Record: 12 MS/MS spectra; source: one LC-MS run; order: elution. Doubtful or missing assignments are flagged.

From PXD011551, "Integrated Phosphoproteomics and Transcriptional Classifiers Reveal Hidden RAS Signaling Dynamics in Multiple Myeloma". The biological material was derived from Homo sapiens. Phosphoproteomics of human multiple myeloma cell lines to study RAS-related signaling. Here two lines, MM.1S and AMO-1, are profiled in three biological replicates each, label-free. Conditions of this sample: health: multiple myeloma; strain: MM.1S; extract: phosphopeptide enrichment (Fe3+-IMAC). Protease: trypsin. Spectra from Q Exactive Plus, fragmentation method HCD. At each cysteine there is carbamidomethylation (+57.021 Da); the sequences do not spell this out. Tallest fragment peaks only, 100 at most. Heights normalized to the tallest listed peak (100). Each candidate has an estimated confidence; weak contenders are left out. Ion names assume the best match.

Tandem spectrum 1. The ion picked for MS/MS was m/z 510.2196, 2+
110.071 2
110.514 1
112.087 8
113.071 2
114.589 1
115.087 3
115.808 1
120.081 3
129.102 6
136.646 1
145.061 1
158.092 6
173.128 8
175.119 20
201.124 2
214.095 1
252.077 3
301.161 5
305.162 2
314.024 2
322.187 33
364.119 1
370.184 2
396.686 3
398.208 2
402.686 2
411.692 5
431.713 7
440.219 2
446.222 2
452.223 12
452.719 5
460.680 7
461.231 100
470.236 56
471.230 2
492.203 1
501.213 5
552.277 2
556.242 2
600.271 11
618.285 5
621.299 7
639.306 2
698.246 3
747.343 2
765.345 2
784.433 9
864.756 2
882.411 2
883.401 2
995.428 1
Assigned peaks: prec-H3PO4²⁺ 461.231, y_2 322.187, y_1 175.119, b_6-H3PO4 600.271, immonium R-NH3 112.087, y_5-H3PO4 621.299, y_1-NH3 158.092, prec-H2O²⁺ 501.213, b_3 301.161, b_6 698.246, immonium F 120.081, b_5-H3PO4 471.230, y_4 552.277, b_4-H3PO4 370.184, y_2-NH3 305.162, b_7-H3PO4 747.343, b_2 145.061
Proposed sequence: SGRS[Phospho]TEFR
Assignment confidence: 85%
Runners-up: S[Phospho]GRSTEFR, probability 15%
Modifications: phosphorylation on S4; Elemental formula: C38H63N14O17P; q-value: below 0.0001; Protein: Proliferation marker protein Ki-67 (MKI67, P46013); Location: 875-882

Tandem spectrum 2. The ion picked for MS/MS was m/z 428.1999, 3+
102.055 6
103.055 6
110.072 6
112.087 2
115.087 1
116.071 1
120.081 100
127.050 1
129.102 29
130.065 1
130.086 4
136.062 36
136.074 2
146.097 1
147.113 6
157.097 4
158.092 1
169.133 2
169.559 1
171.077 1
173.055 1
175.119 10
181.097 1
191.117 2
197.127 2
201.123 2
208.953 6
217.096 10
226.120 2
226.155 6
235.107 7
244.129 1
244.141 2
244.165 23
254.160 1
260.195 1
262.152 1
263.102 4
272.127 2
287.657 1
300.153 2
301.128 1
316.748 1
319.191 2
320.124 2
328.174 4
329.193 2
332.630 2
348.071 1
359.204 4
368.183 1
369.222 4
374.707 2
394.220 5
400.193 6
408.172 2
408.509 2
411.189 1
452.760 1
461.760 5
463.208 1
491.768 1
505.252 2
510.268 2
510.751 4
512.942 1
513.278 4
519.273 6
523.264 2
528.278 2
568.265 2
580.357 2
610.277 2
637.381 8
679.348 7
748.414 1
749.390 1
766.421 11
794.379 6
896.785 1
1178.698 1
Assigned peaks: immonium F 120.081, y_1-H2O 129.102, y_2 244.165, y_7-H3PO4 766.421, y_6-H3PO4 637.381, a_2 235.107, immonium E 102.055, y_10-H3PO4²⁺ 519.273, y_1 147.113, y_2-H2O 226.155, y_9-H3PO4²⁺ 461.760, b_2 263.102, y_1-NH3 130.086, GV internal 157.097, y_9²⁺ 510.751, y_5-H3PO4 580.357, b_3 320.124, y_10²⁺ 568.265, y_6-H3PO4²⁺ 319.191, immonium R-NH3 112.087, y_6²⁺ 368.183, DG internal 173.055, PR internal 254.160
Proposed sequence: FDGVEGPRT[Phospho]PK
Assignment confidence: 99%
Modifications: phosphorylation on T9; Elemental formula: C53H84N15O20P; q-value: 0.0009; Protein: La-related protein 1 (LARP1, Q6PKG0); Location: 368-378

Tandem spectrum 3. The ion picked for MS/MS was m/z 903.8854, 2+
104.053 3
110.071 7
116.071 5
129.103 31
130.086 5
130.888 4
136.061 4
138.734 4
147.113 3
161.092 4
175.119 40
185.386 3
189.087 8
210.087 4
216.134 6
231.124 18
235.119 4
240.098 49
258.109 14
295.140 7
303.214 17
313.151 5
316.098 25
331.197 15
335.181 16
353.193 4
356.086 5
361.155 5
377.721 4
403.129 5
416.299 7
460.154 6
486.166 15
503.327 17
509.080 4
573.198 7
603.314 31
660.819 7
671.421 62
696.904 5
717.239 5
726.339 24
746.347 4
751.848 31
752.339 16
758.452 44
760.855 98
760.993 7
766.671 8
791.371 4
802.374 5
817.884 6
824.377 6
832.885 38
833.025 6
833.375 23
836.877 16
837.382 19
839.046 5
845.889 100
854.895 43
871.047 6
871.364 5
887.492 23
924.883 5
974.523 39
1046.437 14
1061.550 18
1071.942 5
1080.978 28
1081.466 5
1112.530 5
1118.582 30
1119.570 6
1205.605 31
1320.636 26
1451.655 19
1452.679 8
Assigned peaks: y_15-H3PO4²⁺ 760.855, y_6 671.421, y_7 758.452, prec-H3PO4²⁺ 854.895, y_1 175.119, y_9 974.523, y_12 1205.605, y_12²⁺ 603.314, y_11 1118.582, y_13 1320.636, y_14²⁺ 726.339, y_8 887.492, y_14 1451.655, y_10 1061.550, y_2 303.214, y_4 503.327, b_3-H3PO4 258.109, b_2 189.087, y_13²⁺ 660.819, y_3 416.299, b_3 356.086, a_2 161.092, immonium M 104.053
Proposed sequence: STS[Phospho]MDSGSSESPASLKR
Assignment confidence: 99%
Modifications: phosphorylation on S3; Elemental formula: C67H116N21O33PS; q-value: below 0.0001; Protein: Intersectin-1 (ITSN1, Q15811); Location: 976-992

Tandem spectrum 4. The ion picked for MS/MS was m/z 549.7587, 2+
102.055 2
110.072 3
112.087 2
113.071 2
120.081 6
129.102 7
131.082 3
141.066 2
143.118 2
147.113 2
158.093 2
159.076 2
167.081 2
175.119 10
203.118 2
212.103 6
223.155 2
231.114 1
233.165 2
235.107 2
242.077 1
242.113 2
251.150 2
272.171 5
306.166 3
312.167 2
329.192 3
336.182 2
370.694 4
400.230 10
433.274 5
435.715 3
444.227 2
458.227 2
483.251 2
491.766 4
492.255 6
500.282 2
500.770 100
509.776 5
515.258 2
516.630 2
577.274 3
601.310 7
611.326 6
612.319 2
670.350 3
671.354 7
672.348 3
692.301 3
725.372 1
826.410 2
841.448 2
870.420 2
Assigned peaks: prec-H3PO4²⁺ 500.770, y_4 400.230, y_1 175.119, y_6 671.354, b_5-H3PO4 601.310, immonium F 120.081, y_7-H3PO4²⁺ 370.694, b_6-H3PO4 672.348, y_3 329.192, y_8-H3PO4²⁺ 444.227, y_6²⁺ 336.182, immonium R-NH3 112.087, y_3-NH3 312.167, y_1-NH3 158.093, y_5 515.258, a_2 233.165
Proposed sequence: LFS[Phospho]RDAPGR
Assignment confidence: 99%
Modifications: phosphorylation on S3; Elemental formula: C44H72N15O16P; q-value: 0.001; Protein: Myelin basic protein (MBP, P02686); Location: 94-102

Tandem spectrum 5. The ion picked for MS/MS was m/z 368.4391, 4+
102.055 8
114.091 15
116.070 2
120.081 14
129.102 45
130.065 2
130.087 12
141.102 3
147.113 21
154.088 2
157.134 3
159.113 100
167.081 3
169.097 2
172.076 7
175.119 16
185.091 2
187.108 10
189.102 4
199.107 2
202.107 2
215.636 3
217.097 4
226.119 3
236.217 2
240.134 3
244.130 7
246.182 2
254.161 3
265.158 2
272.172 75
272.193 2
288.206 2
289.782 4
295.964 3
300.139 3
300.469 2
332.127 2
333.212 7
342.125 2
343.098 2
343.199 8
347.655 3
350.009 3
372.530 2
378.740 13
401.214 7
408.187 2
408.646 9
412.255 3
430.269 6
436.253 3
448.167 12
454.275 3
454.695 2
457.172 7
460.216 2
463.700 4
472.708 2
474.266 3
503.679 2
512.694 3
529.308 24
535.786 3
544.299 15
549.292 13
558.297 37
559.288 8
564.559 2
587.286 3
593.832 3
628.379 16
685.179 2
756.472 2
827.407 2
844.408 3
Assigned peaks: a_2 159.113, y_2 272.172, y_4 529.308, y_5 628.379, y_1 175.119, y_9-H3PO4²⁺ 544.299, immonium F 120.081, y_6²⁺ 378.740, b_2 187.108, immonium E 102.055, DKV internal 343.199, y_3 401.214, DK internal 244.130, y_10-H3PO4²⁺ 593.832, y_2-H2O 254.161, y_7²⁺ 436.253, y_6 756.472, b_2-H2O 169.097, y_4²⁺ 265.158
Proposed sequence: SVVS[Phospho]FDKVKEPR
Assignment confidence: 99%
Modifications: phosphorylation on S4; Elemental formula: C62H104N17O22P; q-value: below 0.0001; Protein: Scaffold attachment factor B1 (SAFB, Q15424); Location: 601-612

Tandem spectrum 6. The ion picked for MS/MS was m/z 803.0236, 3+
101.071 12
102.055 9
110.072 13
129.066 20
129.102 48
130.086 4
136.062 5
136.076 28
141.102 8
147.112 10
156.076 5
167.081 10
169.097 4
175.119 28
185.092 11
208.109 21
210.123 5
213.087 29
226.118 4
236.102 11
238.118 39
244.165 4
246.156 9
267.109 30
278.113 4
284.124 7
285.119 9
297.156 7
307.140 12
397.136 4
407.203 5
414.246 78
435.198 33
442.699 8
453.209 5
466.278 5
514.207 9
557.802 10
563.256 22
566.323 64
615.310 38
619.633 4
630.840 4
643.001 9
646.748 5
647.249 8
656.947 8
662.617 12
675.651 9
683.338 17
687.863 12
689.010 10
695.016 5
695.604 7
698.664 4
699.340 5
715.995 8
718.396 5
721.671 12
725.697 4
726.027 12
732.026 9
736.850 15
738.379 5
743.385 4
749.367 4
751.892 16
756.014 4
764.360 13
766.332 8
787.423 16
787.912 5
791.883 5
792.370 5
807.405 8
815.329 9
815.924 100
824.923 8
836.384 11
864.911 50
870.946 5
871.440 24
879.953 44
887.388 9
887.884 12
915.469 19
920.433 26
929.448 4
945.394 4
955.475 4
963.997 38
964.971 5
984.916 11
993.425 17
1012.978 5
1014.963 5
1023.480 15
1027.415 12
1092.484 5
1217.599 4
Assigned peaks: y_16-H3PO4²⁺ 815.924, y_4 414.246, y_11-H3PO4²⁺ 566.323, y_16²⁺ 864.911, y_17-H3PO4²⁺ 879.953, y_11²⁺ 615.310, y_19-H3PO4²⁺ 963.997, y_1 175.119, y_17-NH3²⁺ 920.433, b_2 129.066, y_18-H3PO4²⁺ 915.469, y_14-H3PO4²⁺ 751.892, y_15-H3PO4²⁺ 787.423, y_13²⁺ 736.850, y_13-H3PO4²⁺ 687.863, a_2 101.071, immonium E 102.055, y_2 246.156, b_4-H3PO4 285.119, y_7 766.332, PA-CO internal 141.102, PAQ internal 297.156, y_19²⁺ 1012.978, y_14-NH3²⁺ 792.370, b_6-H3PO4 453.209, y_14-H2O²⁺ 791.883, y_12-H3PO4²⁺ 630.840, PA internal 169.097
Proposed sequence: AGSS[Phospho]PAQGAQNEPPRLNAS[Phospho]PAAR
Assignment confidence: 80%
Runners-up: AGS[Phospho]SPAQGAQNEPPRLNAS[Phospho]PAAR, probability 15%
Protein: Transcription factor 20 (TCF20, Q9UGU0); Location: 556-578

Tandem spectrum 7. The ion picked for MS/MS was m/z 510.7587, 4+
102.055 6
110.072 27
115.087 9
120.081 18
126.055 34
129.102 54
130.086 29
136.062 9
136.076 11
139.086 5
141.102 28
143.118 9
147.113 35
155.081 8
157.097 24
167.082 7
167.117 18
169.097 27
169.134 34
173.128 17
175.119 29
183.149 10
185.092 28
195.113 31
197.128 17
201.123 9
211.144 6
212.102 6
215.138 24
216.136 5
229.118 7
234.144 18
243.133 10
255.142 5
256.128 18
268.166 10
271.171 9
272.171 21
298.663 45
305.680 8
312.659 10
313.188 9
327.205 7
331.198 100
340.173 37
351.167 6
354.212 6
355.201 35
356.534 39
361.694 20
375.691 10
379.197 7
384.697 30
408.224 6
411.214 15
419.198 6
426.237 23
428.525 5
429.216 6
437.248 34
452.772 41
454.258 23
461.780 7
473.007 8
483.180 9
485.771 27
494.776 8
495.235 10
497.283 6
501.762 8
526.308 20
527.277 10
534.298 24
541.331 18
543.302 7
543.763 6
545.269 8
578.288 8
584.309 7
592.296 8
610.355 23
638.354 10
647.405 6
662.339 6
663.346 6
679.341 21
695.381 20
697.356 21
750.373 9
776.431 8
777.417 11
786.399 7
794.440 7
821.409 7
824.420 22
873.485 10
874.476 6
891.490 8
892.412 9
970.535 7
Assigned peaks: y_3 331.198, y_1-H2O 129.102, y_1 147.113, b_4 355.201, y_1-NH3 130.086, b_2 185.092, a_2 157.097, b_5 426.237, y_6-H3PO4 610.355, b_8-H2O 697.356, y_5 541.331, y_2 234.144, b_3 256.128, PAV internal 268.166, b_6 527.277, y_9²⁺ 495.235, y_8 892.412, y_5²⁺ 271.171, y_3-H2O 313.188, y_11²⁺ 592.296, y_6-H3PO4²⁺ 305.680, y_9-H3PO4 891.490, y_10-H3PO4²⁺ 494.776, b_9 786.399, a_4 327.205, y_11-H3PO4²⁺ 543.302, PPPS internal 379.197, b_2-H2O 167.082, y_8-H3PO4 794.440, b_5-H2O 408.224, y_10²⁺ 543.763, y_2-H2O 216.136
Proposed sequence: SPAVATSTAAPPPPSS[Phospho]PLPSK
Assignment confidence: 98%
Modifications: phosphorylation on S16; Elemental formula: C87H143N22O32P; Protein: Ubiquitin-associated protein 2-like (UBAP2L, Q14157); Location: 439-459

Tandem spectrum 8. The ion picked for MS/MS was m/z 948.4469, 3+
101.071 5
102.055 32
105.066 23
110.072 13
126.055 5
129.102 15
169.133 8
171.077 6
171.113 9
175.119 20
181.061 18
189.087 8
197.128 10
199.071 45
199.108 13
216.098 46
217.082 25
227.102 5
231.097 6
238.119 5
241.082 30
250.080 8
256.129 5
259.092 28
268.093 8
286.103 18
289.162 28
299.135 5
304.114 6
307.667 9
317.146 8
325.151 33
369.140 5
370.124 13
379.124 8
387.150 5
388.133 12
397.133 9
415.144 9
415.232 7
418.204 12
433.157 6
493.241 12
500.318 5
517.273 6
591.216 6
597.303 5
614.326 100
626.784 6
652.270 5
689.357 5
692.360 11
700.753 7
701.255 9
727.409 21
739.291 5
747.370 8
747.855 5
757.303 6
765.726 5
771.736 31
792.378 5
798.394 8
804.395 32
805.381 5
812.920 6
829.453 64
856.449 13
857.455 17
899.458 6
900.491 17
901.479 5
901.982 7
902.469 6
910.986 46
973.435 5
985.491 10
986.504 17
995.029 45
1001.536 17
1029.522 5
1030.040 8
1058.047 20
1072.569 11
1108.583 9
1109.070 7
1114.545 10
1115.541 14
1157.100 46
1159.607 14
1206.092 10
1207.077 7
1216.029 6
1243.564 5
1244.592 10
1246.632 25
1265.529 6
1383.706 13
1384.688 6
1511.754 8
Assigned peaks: y_8 829.453, y_24-H3PO4²⁺ 1157.100, y_18²⁺ 910.986, y_20²⁺ 995.029, b_2-H2O 199.071, a_1 102.055, y_13 1246.632, b_2 217.082, y_22-H3PO4²⁺ 1058.047, y_1 175.119, b_3-H2O 286.103, y_10 1001.536, y_9 900.491, y_12 1159.607, y_14 1383.706, immonium H 110.072, PT internal 199.108, y_11 1072.569, y_14²⁺ 692.360, PV internal 197.128, y_24²⁺ 1206.092, b_4-H2O 415.144, GL internal 171.113, y_23-H3PO4²⁺ 1108.583, y_15-H2O²⁺ 747.370, a_2 189.087, PV-CO internal 169.133, y_15 1511.754, y_8²⁺ 415.232, y_18-H2O²⁺ 901.982, b_3 304.114, PTGS[Phospho]PA internal 591.216, y_16²⁺ 812.920, b_4 433.157, y_18-NH3²⁺ 902.469, b_8-H3PO4 757.303, PTG-H2O internal 238.119, PSN internal 299.135, EP internal 227.102, PTG internal 256.129, immonium Q 101.071
Proposed sequence: ESSEPTGS[Phospho]PAPVIQHSSATAPSNGLSVR
Assignment confidence: 98%
Modifications: phosphorylation on S8; Elemental formula: C115H188N35O47P; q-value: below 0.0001; Protein: Cyclic AMP-dependent transcription factor ATF-7 (ATF7, P17544); Location: 416-443

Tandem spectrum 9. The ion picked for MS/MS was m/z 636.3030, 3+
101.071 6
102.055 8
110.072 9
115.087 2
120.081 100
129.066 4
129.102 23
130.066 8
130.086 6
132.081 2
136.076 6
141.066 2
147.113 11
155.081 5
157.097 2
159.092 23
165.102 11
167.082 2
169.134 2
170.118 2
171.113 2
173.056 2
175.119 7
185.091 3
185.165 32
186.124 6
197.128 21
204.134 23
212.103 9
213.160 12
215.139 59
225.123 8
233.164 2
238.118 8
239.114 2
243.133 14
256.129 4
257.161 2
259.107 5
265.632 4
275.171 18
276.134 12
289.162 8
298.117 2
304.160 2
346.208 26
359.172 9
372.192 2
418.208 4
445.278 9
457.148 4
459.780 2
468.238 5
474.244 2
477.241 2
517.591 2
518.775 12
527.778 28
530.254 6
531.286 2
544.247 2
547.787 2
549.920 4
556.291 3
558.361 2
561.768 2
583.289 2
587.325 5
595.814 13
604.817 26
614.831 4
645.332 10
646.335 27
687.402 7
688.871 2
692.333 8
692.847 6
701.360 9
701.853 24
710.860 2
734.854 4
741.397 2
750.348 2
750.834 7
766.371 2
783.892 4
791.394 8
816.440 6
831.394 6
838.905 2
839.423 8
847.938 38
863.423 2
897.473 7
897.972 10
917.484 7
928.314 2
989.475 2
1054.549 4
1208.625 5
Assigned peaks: immonium F 120.081, a_2 215.139, LV-CO internal 185.165, y_10²⁺ 527.778, y_13-H3PO4²⁺ 646.335, y_4 346.208, y_12²⁺ 604.817, y_2 204.134, y_1-H2O 129.102, y_3 275.171, b_2 243.133, y_12-H2O²⁺ 595.814, LV internal 213.160, FQ internal 276.134, y_10-H2O²⁺ 518.775, y_1 147.113, y_5 445.278, immonium H 110.072, a_1 102.055, b_2-H2O 225.123, y_14-NH3²⁺ 750.834, y_9 917.484, y_7 687.402, y_1-NH3 130.086, y_2-H2O 186.124, y_8 816.440, immonium Q 101.071, y_12 1208.625, PG internal 155.081, y_10 1054.549, AG internal 129.066, y_15-H3PO4²⁺ 783.892, FQT[Phospho] internal 457.148, y_11²⁺ 556.291, y_6 558.361, b_3-H2O 372.192, y_14-H2O²⁺ 750.348, VA internal 171.113, y_3-H2O 257.161, b_10-H3PO4²⁺ 561.768, HT internal 239.114
Proposed sequence: ELFQT[Phospho]PGHTEELVAAGK
Assignment confidence: 99%
Modifications: phosphorylation on T5; Elemental formula: C81H128N21O30P; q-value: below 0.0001; Protein: Proliferation marker protein Ki-67 (MKI67, P46013); Location: 1229-1245

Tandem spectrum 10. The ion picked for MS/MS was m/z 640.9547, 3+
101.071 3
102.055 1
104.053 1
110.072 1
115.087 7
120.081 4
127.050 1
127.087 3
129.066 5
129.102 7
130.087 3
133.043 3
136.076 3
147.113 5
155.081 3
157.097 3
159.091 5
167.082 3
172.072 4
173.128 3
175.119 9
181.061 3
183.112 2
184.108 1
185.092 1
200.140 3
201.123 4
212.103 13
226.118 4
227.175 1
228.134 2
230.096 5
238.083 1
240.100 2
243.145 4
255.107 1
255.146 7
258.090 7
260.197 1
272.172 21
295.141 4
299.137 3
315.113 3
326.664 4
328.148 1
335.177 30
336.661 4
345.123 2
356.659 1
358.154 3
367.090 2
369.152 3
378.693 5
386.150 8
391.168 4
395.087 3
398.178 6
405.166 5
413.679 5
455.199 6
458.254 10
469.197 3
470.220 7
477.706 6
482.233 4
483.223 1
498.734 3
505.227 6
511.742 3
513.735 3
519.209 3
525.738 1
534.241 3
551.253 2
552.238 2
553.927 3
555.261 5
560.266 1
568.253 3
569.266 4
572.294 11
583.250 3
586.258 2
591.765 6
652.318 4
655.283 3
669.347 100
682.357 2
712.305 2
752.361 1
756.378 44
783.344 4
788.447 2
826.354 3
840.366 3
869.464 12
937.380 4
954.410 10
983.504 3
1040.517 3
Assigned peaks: y_5 669.347, y_6 756.378, y_5²⁺ 335.177, y_2 272.172, PN internal 212.103, y_7 869.464, y_4 572.294, y_3 458.254, b_10-H3PO4 954.410, y_1 175.119, b_4 386.150, y_2-NH3 255.146, PC internal 258.090, PC-CO internal 230.096, y_6²⁺ 378.693, b_2 129.066, immonium W 159.091, b_8-H3PO4 783.344, b_3 226.118, y_5-NH3 652.318, SL internal 201.123, y_5-NH3²⁺ 326.664, GN internal 172.072, SL-CO internal 173.128, GP-CO internal 127.087, b_7-H3PO4 655.283, b_9-H3PO4 840.366, a_4 358.154, immonium C(cam) 133.043, GPC internal 315.113, SPN internal 299.137, a_2 101.071, b_6-H2O 568.253, GP internal 155.081, SP-H2O internal 167.082, y_9 1040.517, y_8 983.504, SP-CO internal 157.097, NL-CO internal 200.140, SL-H2O internal 183.112, NL internal 228.134, PCS internal 345.123, SP internal 185.092, PN-CO internal 184.108
Proposed sequence: AGPCSLS[Phospho]QGNLSPNWPR
Assignment confidence: 85%
Runners-up: AGPCS[Phospho]LSQGNLSPNWPR, probability 10%
Modifications: phosphorylation on S7; Elemental formula: C78H122N25O28PS; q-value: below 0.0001; Protein: Rho GTPase-activating protein 6 (ARHGAP6, O43182); Location: 766-782

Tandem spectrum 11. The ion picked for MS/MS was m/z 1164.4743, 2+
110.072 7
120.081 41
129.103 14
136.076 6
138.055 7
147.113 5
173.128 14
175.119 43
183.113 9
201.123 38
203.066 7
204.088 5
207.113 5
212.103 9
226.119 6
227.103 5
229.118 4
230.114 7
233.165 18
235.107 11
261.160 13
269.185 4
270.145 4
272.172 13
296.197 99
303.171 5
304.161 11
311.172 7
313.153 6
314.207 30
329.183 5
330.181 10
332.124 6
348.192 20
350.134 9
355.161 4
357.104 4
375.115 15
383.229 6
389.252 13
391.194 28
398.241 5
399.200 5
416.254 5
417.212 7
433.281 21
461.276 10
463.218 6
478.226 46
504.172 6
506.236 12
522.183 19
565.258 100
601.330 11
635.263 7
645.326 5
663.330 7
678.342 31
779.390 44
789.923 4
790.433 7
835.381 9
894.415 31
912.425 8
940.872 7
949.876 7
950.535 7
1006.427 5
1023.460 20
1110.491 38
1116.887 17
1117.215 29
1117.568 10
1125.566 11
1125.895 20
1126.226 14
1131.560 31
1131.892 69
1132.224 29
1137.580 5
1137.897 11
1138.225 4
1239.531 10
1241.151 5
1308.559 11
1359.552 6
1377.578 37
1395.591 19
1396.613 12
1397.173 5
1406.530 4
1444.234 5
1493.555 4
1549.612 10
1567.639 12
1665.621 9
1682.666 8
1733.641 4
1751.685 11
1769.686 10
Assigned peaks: y_5 565.258, b_3-H2O 296.197, y_4 478.226, y_7 779.390, y_1 175.119, immonium F 120.081, b_2 201.123, y_10 1110.491, y_6 678.342, y_8 894.415, b_3 314.207, y_3 391.194, a_4 433.281, SLF internal 348.192, y_9 1023.460, y_13-H3PO4 1395.591, LF-CO internal 233.165, SDGD internal 375.115, a_2 173.128, LF internal 261.160, y_15-H3PO4 1567.639, y_2 304.161, y_12-H3PO4 1308.559, FS internal 235.107, SLF-H2O internal 330.181, y_11 1239.531, y_17-H3PO4 1769.686, b_4 461.276, b_2-H2O 183.113, y_15 1665.621, FSD internal 350.134, b_8 835.381, y_16-H3PO4 1682.666, SD internal 203.066, b_6 663.330, LFSD internal 463.218, FSD-H2O internal 332.124, y_9-NH3 1006.427, b_6-H2O 645.326, FS-CO internal 207.113, y_12 1406.530, y_13 1493.555
Proposed sequence: LSLFSDGDSS[Phospho]ESEDTLSSSER
Assignment confidence: 95%
Modifications: phosphorylation on S10; Elemental formula: C90H143N24O46P; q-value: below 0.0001; Protein: Serine/threonine-protein kinase VRK3 (VRK3, Q8IV63); Location: 74-94

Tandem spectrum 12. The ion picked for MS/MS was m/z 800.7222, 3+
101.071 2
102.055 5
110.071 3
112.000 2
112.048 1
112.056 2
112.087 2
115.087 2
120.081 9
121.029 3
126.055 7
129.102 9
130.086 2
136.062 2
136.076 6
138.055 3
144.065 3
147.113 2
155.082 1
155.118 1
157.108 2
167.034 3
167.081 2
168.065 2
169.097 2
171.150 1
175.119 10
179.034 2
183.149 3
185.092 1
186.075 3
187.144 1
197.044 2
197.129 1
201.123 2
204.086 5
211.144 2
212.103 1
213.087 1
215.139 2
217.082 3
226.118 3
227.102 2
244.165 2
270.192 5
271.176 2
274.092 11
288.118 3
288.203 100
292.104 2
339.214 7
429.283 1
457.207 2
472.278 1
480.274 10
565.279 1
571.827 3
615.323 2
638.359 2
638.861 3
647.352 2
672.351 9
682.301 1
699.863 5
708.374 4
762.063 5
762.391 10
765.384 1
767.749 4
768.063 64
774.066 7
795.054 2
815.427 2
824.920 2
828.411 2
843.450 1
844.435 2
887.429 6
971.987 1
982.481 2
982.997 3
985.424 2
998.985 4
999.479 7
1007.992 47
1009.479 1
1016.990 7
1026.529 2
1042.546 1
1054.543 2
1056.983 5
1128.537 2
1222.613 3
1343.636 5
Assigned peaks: y_2 288.203, prec-H3PO4³⁺ 768.063, b_18-H3PO4²⁺ 1007.992, y_1 175.119, y_8²⁺ 480.274, immonium F 120.081, PFDVGR internal 672.351, b_17²⁺ 999.479, y_18-H3PO4²⁺ 1016.990, b_3-H3PO4 339.214, b_8-H3PO4 887.429, y_12-NH3²⁺ 699.863, b_2 270.192, b_18²⁺ 1056.983, b_12-H3PO4 1343.636, immonium E 102.055, y_12²⁺ 708.374, EAS internal 288.118, b_5-H3PO4 615.323, y_15²⁺ 844.435, y_5 647.352, y_1-H2O 157.108, y_17²⁺ 982.481, b_8 985.424, y_2-NH3 271.176, b_15-H3PO4²⁺ 828.411, prec-NH3³⁺ 795.054, immonium R-NH3 112.087, PPFD internal 457.207, y_7-NH3 843.450, NP internal 212.103, y_13²⁺ 765.384
Proposed sequence: RLS[Phospho]FEASNPPFDVGRPFDLR
Assignment confidence: 99%
Modifications: phosphorylation on S3; Elemental formula: C105H159N30O33P; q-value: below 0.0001; Protein: Transmembrane protein 131 (TMEM131, Q92545); Location: 1153-1172